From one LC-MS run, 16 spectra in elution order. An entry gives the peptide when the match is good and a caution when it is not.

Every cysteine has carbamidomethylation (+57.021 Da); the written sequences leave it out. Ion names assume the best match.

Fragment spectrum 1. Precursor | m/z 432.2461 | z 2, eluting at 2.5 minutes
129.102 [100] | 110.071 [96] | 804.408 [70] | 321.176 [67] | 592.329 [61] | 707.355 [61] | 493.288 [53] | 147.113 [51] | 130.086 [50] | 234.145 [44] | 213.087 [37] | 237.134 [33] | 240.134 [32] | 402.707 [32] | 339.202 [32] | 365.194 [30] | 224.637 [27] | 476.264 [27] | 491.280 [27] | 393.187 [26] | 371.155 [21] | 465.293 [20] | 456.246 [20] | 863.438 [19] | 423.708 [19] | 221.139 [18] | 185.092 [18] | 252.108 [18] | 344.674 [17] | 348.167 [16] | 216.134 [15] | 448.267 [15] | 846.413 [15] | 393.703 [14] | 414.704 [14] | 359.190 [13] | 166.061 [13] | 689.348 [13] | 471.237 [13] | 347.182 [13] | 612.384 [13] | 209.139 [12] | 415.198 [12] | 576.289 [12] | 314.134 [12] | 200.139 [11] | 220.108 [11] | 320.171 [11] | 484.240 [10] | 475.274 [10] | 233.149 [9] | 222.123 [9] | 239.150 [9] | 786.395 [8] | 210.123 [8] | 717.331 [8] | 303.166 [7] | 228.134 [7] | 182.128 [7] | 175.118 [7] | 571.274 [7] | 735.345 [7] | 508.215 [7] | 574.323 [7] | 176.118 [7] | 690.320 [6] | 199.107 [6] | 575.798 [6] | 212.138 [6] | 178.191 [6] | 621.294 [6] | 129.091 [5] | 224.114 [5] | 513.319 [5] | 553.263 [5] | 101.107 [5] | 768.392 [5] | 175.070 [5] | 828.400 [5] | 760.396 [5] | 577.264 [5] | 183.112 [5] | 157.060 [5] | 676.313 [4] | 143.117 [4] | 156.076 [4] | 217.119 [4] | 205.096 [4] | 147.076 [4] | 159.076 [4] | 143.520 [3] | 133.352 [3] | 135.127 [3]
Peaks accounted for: no assignments
Peptide: unassigned

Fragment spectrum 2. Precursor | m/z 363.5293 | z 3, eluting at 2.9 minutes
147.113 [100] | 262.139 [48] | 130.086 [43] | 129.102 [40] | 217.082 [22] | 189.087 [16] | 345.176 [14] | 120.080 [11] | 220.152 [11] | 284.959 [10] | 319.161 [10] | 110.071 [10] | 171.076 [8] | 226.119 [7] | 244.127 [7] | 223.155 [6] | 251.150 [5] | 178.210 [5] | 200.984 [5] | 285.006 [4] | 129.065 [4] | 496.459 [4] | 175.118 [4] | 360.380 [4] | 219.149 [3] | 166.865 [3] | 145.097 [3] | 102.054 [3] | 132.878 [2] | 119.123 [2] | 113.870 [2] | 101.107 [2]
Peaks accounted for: no assignments
Peptide: unknown

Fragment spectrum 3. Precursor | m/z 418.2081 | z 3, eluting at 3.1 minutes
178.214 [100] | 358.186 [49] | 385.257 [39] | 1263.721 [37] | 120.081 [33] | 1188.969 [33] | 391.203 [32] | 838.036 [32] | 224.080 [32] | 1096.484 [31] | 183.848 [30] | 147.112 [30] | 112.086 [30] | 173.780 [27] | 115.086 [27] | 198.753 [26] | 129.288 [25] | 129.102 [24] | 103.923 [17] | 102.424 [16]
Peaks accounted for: no assignments
Peptide: no confident match

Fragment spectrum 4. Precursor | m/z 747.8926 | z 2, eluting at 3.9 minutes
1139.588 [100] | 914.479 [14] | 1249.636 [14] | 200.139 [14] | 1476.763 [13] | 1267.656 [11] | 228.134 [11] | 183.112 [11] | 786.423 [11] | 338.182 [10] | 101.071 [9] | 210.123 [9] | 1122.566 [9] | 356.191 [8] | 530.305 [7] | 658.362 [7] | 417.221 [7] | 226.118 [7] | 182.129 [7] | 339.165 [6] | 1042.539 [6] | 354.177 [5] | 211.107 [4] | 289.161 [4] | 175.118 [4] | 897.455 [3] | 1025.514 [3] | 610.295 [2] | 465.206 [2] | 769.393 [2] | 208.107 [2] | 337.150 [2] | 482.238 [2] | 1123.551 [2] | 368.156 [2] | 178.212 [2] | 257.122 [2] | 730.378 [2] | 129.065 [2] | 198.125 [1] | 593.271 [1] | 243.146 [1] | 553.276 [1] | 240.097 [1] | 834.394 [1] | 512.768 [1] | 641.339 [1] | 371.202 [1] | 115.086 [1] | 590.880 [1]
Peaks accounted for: no assignments
Peptide: none found

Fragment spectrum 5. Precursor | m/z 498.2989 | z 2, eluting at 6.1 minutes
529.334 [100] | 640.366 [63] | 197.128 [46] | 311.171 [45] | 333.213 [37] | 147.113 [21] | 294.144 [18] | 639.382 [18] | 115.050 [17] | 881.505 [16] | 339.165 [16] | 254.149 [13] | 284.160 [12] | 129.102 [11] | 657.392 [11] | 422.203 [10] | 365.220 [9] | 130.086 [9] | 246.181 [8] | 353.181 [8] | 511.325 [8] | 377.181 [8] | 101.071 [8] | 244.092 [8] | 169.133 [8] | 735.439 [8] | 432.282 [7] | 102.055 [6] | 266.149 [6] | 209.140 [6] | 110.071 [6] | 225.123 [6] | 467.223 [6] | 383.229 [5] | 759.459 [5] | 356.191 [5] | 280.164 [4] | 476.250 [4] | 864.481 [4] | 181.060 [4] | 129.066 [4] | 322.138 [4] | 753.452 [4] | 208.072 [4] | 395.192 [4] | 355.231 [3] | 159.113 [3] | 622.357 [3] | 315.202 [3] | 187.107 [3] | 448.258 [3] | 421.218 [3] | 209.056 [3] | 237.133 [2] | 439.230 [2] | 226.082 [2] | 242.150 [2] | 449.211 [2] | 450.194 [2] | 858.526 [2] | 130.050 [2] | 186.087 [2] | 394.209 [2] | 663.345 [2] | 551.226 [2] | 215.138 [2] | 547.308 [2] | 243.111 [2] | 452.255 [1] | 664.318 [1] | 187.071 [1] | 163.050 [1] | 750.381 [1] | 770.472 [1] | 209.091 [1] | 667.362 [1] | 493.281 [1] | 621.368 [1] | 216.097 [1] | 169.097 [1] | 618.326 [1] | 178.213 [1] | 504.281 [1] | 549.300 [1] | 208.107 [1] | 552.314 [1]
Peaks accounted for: no assignments
Peptide: unassigned

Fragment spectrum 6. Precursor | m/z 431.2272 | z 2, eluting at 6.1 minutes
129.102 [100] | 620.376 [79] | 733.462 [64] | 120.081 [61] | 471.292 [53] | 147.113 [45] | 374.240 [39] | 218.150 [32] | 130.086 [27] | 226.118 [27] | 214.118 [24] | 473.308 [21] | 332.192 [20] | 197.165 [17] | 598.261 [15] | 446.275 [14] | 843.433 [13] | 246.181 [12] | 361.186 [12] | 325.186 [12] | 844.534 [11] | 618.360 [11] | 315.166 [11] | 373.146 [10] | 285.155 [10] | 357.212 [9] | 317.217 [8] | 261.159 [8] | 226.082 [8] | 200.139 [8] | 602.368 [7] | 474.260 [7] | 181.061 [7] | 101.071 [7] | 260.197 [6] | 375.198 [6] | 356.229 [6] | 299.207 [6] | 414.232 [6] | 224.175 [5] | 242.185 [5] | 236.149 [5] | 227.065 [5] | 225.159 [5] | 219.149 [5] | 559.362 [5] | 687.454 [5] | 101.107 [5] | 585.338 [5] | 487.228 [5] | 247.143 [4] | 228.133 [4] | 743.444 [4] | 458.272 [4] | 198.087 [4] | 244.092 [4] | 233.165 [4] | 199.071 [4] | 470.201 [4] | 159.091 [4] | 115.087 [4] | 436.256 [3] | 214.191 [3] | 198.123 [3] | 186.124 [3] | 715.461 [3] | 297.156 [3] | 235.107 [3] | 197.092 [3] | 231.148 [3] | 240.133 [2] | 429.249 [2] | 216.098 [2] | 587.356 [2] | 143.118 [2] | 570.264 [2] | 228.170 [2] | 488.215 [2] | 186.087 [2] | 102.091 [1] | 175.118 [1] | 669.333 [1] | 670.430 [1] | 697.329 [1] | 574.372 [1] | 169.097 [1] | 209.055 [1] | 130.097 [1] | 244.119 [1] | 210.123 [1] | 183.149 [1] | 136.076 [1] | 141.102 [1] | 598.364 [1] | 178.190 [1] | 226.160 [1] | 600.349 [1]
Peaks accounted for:
  147.113 y1 +K
  246.181 y2 +V
  374.240 y3 +Q
  471.292 y4 +P
  236.149 y4^2
  618.360 y5 +F
  244.092 b2 +QD
  488.215 b4 +FP
  129.102 y1-18
  130.086 y1-17
  228.170 y2-18
  356.229 y3-18
  357.212 y3-17
  226.082 b2-18
  227.065 b2-17
  373.146 b3-18
  470.201 b4-18
  598.261 b5-18
  697.329 b6-18
  101.071 a1
  216.098 a2
  325.186 internal PQV
  101.107 Imm-K
  120.081 Imm-F
Peptide: QDFPQVK
Estimated probability: 85%
Other candidates: another sequence or form, 15%
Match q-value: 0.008

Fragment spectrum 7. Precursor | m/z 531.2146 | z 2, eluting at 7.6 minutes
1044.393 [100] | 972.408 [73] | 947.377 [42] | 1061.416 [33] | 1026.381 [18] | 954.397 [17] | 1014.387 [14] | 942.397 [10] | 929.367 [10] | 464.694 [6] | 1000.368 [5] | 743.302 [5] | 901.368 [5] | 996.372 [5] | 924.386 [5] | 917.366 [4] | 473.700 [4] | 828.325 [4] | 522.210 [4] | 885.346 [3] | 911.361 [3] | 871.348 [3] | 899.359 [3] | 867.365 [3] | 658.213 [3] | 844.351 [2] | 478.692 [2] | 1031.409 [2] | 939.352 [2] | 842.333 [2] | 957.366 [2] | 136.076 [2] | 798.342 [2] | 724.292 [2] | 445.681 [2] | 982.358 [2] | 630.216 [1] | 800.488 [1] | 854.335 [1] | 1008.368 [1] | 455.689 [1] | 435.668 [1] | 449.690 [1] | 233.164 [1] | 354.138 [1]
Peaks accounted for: no assignments
Peptide: unassigned

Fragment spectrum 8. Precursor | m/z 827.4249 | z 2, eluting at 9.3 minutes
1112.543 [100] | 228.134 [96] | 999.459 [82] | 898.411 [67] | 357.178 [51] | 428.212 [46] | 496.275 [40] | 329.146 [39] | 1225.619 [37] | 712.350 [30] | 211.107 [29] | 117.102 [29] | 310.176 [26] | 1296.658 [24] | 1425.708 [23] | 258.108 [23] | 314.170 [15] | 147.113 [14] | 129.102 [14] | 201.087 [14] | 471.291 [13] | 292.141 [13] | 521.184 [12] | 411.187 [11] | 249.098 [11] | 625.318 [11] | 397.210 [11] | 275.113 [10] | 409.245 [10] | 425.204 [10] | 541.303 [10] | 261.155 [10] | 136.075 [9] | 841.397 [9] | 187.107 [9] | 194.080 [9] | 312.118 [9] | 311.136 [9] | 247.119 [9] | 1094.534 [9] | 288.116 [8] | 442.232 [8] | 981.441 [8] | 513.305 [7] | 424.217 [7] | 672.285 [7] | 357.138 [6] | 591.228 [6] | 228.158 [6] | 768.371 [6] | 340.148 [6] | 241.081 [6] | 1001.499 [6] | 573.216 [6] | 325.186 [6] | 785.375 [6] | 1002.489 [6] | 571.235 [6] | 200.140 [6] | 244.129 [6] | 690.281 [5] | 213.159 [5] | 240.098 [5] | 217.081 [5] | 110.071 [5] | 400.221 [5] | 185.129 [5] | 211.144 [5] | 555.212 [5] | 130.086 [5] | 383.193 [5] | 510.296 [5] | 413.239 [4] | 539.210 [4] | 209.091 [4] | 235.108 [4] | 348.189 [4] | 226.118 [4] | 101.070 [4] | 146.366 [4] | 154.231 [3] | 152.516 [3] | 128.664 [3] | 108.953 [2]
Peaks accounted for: no assignments
Peptide: unknown

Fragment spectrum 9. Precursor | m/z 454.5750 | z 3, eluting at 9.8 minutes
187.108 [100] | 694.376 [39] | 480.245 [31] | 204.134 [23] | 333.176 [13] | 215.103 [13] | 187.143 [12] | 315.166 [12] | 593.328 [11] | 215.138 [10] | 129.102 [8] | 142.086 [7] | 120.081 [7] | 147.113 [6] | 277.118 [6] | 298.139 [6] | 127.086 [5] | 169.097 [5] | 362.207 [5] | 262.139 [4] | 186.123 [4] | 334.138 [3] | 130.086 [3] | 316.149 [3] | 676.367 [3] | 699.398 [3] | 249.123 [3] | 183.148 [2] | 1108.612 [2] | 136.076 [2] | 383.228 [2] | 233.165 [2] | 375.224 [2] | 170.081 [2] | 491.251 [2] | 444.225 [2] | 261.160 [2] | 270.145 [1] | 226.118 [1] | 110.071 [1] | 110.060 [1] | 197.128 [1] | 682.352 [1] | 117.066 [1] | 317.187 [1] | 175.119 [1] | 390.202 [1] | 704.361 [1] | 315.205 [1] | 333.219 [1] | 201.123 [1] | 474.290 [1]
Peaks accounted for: no assignments
Peptide: unassigned

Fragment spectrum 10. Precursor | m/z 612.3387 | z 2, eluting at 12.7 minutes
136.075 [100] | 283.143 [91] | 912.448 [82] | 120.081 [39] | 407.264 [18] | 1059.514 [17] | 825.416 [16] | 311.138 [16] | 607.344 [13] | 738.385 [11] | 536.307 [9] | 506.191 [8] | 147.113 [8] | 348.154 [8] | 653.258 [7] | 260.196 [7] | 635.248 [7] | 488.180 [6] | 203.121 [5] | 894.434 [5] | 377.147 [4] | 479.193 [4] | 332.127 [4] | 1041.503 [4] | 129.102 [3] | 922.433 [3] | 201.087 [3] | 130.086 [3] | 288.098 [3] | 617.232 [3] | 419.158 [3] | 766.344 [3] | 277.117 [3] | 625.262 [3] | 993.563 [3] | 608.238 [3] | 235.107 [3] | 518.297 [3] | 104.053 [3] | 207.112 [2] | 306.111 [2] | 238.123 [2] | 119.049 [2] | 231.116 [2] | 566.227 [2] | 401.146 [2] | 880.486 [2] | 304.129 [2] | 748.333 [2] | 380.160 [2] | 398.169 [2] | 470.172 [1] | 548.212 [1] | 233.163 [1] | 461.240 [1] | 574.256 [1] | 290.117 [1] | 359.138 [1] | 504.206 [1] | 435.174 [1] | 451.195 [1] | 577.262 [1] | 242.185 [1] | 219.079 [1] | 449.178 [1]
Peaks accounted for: no assignments
Peptide: unassigned

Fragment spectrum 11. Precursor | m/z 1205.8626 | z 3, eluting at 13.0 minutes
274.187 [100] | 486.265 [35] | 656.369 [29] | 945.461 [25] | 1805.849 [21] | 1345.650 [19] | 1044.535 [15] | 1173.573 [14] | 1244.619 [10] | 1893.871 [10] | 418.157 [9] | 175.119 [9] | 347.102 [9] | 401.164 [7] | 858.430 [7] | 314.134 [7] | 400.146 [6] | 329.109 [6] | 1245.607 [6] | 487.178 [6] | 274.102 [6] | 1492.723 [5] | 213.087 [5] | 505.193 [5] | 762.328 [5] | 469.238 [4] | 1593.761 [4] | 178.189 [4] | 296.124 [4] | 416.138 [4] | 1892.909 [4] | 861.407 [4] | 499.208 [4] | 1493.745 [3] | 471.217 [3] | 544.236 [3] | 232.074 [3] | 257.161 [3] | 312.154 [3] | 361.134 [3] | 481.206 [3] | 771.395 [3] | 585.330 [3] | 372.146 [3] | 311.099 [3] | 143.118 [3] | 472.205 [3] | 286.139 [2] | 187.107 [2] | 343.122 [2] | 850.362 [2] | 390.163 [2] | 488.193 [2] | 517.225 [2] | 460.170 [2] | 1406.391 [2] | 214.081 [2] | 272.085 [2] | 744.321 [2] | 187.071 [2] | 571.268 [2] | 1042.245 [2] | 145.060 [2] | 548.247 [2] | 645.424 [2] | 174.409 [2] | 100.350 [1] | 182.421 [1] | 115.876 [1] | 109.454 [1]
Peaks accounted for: no assignments
Peptide: unknown

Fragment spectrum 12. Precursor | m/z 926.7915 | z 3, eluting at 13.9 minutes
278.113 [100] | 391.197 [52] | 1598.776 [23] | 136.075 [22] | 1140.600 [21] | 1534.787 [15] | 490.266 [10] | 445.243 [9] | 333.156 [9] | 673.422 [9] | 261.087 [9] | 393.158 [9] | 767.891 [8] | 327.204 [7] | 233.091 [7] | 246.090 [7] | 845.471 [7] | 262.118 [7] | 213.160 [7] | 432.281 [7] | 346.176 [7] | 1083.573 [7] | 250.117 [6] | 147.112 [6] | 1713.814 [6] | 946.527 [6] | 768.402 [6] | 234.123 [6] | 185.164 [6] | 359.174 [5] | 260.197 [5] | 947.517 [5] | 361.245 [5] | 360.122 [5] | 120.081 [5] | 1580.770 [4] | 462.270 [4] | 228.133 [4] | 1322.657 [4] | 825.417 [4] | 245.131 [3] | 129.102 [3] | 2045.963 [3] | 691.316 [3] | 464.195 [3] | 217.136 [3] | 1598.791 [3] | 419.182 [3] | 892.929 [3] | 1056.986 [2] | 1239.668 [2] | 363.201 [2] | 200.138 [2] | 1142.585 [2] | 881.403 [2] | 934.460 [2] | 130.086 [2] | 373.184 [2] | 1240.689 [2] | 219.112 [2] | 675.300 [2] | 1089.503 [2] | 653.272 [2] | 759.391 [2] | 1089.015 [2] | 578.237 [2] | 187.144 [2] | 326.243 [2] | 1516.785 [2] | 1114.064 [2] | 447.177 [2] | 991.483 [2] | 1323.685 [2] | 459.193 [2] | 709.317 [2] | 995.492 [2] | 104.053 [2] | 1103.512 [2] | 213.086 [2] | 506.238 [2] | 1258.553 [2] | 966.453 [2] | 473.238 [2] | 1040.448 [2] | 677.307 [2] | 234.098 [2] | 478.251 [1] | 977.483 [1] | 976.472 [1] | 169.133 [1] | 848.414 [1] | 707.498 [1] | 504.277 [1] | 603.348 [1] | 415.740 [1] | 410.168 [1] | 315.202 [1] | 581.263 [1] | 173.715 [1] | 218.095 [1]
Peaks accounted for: no assignments
Peptide: no reliable match

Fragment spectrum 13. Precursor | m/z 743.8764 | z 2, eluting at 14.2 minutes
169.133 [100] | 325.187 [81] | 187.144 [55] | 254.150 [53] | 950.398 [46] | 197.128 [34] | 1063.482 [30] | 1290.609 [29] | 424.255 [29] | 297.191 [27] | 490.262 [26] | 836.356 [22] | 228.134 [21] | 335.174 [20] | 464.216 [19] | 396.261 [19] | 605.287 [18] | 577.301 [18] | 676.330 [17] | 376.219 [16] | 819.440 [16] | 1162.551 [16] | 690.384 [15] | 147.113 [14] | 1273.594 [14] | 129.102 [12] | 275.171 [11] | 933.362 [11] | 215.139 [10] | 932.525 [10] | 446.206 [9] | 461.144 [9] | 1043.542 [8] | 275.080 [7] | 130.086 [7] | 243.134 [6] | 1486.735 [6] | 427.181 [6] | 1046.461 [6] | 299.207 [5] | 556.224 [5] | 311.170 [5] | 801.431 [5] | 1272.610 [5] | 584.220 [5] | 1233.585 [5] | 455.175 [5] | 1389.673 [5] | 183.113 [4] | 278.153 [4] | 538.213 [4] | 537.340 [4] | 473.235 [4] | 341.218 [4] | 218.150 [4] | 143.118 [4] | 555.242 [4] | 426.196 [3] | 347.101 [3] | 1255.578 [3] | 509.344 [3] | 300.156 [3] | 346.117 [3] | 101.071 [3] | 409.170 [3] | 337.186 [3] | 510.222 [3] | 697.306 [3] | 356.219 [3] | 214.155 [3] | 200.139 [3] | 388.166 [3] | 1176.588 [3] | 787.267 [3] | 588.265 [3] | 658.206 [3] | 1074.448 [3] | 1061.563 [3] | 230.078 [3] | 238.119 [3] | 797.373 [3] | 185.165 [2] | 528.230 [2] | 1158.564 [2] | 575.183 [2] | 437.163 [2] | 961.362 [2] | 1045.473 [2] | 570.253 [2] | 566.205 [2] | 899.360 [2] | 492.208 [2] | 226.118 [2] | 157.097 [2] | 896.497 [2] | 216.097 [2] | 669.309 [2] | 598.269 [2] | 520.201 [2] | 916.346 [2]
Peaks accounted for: no assignments
Peptide: none found

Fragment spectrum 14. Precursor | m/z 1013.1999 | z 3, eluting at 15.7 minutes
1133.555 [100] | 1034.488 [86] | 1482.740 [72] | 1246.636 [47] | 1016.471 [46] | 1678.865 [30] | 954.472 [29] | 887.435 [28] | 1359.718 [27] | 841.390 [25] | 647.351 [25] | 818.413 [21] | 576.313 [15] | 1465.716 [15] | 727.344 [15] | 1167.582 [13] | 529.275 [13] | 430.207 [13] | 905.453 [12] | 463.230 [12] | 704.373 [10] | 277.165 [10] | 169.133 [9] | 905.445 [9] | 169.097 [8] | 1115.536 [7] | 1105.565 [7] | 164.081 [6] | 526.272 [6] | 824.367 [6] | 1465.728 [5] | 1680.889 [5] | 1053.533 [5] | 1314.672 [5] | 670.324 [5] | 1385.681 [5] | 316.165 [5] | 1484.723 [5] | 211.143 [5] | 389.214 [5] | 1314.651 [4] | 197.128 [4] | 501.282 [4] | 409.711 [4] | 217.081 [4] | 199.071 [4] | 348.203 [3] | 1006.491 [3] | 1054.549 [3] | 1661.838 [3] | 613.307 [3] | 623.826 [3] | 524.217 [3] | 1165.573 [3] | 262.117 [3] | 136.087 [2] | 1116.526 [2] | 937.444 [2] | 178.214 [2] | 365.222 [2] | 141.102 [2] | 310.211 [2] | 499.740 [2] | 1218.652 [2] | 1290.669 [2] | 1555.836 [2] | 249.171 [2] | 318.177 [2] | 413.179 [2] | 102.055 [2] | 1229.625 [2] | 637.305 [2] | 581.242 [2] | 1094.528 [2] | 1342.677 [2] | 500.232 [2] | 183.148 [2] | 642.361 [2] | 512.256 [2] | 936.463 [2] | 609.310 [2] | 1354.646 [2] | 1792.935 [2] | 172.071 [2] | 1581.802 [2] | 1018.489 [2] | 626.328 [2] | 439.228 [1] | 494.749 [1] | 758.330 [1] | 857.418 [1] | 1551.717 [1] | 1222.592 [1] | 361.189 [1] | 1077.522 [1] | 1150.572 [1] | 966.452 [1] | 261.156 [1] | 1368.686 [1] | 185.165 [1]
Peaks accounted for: no assignments
Peptide: no confident match

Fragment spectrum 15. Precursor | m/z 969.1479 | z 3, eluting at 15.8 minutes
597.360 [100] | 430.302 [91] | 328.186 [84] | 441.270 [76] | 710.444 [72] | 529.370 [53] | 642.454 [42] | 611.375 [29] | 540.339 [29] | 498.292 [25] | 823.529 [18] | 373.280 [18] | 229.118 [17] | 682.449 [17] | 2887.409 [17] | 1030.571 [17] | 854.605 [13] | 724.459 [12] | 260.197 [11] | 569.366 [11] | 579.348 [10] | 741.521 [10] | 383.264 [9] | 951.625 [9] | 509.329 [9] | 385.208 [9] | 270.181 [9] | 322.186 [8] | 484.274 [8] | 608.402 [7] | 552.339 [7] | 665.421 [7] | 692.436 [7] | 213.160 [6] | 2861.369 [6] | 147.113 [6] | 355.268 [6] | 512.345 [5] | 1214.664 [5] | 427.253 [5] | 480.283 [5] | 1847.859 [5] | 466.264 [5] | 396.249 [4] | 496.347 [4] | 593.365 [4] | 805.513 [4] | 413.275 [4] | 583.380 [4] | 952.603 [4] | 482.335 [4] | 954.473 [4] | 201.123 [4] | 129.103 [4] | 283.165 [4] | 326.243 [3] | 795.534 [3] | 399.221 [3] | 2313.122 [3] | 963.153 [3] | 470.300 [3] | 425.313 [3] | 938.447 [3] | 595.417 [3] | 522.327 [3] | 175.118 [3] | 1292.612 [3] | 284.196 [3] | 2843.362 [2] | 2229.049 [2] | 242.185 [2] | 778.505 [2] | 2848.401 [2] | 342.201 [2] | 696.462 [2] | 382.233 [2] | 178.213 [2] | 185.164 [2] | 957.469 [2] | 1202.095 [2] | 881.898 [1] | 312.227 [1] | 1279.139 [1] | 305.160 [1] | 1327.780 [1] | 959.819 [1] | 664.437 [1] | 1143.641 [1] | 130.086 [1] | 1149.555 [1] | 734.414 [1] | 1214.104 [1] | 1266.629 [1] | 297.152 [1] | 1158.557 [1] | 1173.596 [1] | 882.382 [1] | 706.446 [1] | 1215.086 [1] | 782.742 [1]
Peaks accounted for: no assignments
Peptide: not identified

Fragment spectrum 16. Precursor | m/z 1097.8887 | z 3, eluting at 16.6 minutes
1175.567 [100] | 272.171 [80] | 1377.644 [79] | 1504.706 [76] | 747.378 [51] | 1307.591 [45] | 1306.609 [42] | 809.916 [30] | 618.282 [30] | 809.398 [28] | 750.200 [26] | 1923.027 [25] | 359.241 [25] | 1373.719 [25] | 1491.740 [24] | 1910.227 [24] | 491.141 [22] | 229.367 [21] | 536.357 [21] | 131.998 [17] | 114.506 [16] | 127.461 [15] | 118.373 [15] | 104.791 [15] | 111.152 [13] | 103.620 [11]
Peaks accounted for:
  359.241 y3 +ALR
  747.378 y7
  1175.567 y11
  1306.609 y12 +M
  1377.644 y13 +A
  618.282 b13^2
  1504.706 b16 +VLG
  809.398 b17^2 +I
Peptide: EAPADMGAHQGVAVLGIALIAMGEEIGAEMALR
Estimated probability: 90%
Other candidates: -
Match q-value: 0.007

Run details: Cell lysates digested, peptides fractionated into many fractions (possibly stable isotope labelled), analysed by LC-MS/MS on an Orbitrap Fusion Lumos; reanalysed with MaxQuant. Sample conditions: material: cells. The peptides result from digestion with trypsin. The mass spectrometer was Orbitrap Fusion Lumos.